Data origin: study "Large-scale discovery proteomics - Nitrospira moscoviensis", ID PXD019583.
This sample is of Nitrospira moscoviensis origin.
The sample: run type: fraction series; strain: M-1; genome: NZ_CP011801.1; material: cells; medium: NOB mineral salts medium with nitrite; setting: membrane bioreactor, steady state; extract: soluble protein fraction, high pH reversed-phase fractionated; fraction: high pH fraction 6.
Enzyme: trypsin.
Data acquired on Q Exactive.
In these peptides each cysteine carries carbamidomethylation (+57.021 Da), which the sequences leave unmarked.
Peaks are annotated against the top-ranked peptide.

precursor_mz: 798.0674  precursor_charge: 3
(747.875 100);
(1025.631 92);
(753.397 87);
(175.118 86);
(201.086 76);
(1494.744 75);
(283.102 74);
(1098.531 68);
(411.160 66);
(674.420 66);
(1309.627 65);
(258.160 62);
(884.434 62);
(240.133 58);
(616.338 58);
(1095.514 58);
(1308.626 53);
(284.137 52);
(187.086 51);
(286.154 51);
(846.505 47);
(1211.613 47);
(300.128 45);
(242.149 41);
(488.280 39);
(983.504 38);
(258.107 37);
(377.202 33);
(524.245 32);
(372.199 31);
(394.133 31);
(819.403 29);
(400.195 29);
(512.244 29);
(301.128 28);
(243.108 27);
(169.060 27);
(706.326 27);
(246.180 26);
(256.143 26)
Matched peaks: 175.118 -> y1 +R, 488.280 -> y4 +VVD, 616.338 -> y5 +Q, 753.397 -> y6 +H, 377.202 -> y6++, 884.434 -> y7 +M, 983.504 -> y8 +V, 1098.531 -> y9 +D, 1211.613 -> y10 +L, 1494.744 -> y12 +PW, 747.875 -> y12++, 169.060 -> b2-H2O, 283.102 -> b3-H2O, 411.160 -> b4-H2O, 524.245 -> b5-H2O, 242.149 -> internal-QL, 243.108 -> internal-NQ, 256.143 -> internal-PW-CO, 284.137 -> internal-PW, 300.128 -> internal-GNQ, 512.244 -> internal-PWLD
Call: EGNQLVEKPWLDVMHQVVDR
Confidence in the match: high, 90%
Modifications: none | Theoretical neutral mass: 2391.2005 Da | Mass error: -8.4 ppm | Intensity explained: 55% | Backbone bonds with an ion: 9 of 19 | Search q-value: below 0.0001 | Protein match: Putative NADH-quinone oxidoreductase, subunit G (NITMOv2_0163, A0A0K2G6N0) | Neutral mass: 2391.180 Da